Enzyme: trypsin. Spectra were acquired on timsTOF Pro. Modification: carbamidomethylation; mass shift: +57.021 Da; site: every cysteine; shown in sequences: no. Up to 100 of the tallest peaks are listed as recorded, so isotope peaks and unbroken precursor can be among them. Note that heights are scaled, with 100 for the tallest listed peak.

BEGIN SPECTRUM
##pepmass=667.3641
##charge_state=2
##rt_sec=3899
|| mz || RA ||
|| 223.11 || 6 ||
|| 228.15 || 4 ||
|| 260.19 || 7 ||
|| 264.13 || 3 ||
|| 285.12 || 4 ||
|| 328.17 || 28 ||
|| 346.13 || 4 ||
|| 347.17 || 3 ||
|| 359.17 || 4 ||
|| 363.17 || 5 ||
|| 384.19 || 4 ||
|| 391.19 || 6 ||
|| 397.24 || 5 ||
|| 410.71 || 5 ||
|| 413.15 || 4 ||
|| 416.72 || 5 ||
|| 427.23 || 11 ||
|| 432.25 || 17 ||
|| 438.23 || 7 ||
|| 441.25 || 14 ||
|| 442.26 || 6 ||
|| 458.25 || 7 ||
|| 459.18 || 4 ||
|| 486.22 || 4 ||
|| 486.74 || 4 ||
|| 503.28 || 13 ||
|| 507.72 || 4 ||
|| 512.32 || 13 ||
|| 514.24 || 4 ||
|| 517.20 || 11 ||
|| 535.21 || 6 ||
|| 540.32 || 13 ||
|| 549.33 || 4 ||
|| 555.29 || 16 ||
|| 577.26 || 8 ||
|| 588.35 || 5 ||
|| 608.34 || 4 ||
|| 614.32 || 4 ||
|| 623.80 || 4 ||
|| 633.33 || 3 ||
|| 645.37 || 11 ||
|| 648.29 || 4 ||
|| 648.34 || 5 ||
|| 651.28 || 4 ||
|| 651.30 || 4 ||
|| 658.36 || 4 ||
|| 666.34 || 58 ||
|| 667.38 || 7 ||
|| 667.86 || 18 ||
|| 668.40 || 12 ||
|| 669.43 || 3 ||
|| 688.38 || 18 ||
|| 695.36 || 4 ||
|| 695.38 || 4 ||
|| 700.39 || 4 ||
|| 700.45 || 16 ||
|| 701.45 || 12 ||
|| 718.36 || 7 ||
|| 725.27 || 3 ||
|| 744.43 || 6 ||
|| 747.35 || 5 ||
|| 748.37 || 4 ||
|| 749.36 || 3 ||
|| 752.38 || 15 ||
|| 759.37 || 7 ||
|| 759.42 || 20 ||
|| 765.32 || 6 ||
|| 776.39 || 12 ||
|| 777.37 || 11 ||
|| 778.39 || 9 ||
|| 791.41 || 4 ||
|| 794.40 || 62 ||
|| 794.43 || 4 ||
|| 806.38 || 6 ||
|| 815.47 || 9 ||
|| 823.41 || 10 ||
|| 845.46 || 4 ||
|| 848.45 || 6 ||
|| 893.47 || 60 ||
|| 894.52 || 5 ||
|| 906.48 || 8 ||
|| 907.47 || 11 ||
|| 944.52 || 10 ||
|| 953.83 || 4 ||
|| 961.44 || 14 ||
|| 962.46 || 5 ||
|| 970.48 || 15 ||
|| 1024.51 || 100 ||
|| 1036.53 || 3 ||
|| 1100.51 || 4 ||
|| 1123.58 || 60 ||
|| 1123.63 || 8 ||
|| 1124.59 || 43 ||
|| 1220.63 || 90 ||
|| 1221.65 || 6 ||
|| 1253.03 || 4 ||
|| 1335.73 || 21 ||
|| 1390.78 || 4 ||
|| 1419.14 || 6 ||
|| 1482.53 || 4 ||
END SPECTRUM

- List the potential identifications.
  {"LPVMVQYAGDLK": 0.99}

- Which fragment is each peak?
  {"1024.51": "y9", "1220.63": "y11", "794.40": "y7", "1123.58": "y10", "893.47": "y8", "1124.59": "y10 13C", "328.17": "int(PVM)", "432.25": "y4", "441.25": "b4", "540.32": "b5", "503.28": "y5", "512.32": "a5", "776.39": "y7-H2O", "427.23": "int(PVMV)", "777.37": "y7-NH3", "718.36": "int(PVMVQY)", "260.19": "y2", "438.23": "y8-H2O^2+", "391.19": "int(VQY)", "442.26": "b4 13C", "363.17": "int(QYA)", "648.34": "y6-H2O", "359.17": "int(MVQ)", "658.36": "precursor-H2O^2+"}

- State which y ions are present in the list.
  y2, y4, y5, y7, y8, y9, y10 and y11.